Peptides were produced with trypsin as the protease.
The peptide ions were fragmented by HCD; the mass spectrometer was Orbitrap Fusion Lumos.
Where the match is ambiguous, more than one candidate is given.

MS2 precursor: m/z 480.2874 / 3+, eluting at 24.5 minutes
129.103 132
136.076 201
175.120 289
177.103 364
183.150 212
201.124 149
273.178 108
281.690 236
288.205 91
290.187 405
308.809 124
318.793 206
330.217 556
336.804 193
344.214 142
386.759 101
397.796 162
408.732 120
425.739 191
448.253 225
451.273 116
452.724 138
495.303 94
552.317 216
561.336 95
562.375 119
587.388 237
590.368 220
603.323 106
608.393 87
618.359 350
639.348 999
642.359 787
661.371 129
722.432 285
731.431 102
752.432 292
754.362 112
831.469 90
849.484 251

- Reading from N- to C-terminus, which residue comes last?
  The residue is arginine (R).

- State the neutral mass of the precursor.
  Subtract 1.00728 from the m/z and multiply the result by 3: 1437.840 Da.

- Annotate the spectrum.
  175.120 [y1 +R]; 288.205 [y2 +L]; 451.273 [y3 +Y]; 552.317 [y4 +T]; 639.348 [y5 +S]; 752.432 [y6 +L]; 849.484 [y7 +P]; 129.103 [b2^2 +KK]; 590.368 [b5 +GYI]; 344.214 [b6^2 +P]; 831.469 [y7-18]; 562.375 [a5]; 136.076 [Y immonium]

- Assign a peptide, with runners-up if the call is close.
  KKGYIPLSTYLR
Est. probability: 99%